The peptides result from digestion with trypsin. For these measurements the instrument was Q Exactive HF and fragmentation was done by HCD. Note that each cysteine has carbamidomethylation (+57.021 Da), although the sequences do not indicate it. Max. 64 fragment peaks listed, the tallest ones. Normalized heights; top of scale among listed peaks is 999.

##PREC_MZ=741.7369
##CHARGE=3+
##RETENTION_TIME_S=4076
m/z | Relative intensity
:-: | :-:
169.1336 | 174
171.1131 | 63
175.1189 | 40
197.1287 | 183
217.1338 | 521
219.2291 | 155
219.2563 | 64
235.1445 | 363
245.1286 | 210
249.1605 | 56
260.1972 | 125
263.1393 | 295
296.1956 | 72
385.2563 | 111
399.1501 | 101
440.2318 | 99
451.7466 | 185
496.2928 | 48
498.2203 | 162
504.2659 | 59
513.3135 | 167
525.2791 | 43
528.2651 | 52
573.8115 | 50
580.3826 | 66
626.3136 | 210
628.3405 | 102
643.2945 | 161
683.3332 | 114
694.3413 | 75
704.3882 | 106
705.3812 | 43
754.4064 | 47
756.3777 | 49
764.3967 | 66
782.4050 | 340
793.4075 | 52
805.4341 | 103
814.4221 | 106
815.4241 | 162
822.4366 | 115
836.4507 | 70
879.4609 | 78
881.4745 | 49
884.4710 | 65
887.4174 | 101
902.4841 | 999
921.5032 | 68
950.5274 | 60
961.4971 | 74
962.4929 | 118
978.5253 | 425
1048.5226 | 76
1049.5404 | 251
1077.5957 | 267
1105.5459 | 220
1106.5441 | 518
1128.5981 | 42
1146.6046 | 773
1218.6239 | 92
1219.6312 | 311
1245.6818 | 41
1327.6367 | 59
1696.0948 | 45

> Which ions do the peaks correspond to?
internal VP-CO (169.1336); internal VP (197.1287); internal PF-CO (217.1338); internal PF (245.1286); y2 (260.1972); internal VPV (296.1956); internal PGED (399.1501); b9(2+) (440.2318); y8(2+) (451.7466); internal PGEDV (498.2203); y4 (504.2659); y9(2+) (525.2791); internal PTSLE (528.2651); y10(2+) (573.8115); internal PTSLED (643.2945); b7 (683.3332); y6 (704.3882); a8 (754.4064); b8-H2O (764.3967); b8 (782.4050); y7 (805.4341); b9 (879.4609); y8-H2O (884.4710); y8 (902.4841); a10 (950.5274); b10-NH3 (961.4971); b10 (978.5253); y9 (1049.5404); b11 (1077.5957); y10-H2O (1128.5981); y10 (1146.6046); y11 (1245.6818)

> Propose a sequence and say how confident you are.
1. GVKPGEDVPVVPFPTSLEDLK	0.99

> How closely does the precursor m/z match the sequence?
Taking 741.7351 as the calculated m/z, the error equals +2.4 ppm.

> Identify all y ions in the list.
y2, y4, y6, y7, y8, y9, y10 and y11.